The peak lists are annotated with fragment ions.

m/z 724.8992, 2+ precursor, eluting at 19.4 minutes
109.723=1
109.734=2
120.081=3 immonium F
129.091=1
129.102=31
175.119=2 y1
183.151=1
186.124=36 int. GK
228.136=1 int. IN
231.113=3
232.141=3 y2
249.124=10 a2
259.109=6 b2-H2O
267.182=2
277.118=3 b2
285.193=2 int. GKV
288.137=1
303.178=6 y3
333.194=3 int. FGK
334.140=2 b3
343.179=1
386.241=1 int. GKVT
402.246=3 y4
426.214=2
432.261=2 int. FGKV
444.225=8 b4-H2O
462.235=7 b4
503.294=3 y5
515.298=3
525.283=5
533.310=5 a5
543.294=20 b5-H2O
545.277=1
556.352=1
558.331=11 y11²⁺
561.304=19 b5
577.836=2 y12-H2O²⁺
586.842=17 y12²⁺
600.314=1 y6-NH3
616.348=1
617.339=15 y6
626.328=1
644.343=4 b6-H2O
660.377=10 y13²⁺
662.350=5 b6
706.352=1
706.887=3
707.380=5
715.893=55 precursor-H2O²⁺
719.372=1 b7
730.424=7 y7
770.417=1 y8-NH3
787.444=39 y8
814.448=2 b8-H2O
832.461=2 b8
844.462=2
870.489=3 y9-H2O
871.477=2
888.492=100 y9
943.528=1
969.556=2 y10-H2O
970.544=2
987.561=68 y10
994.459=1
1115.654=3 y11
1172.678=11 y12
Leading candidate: EFGKVTGINTVAGR (99%)
Formula: C63H105N19O20
Intensity explained: 87%
Backbone bonds with an ion: 13 of 13
Source protein: Small ribosomal subunit protein uS2 (rps2, Q6LZG2)
Protein's organism: Methanococcus maripaludis
Precursor neutral mass: 1447.784 Da

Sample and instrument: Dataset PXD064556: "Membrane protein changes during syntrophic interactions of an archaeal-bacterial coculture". The study covers Nitratidesulfovibrio vulgaris str. Hildenborough and Methanococcus maripaludis S2. Conditions of this sample: treatment: monoculture; material: whole cells; medium: CCMA medium, anaerobic, 37 °C; time: stationary phase. Protein cleavage by trypsin. Tandem mass spectra were obtained on Orbitrap Exploris 480 by means of HCD fragmentation.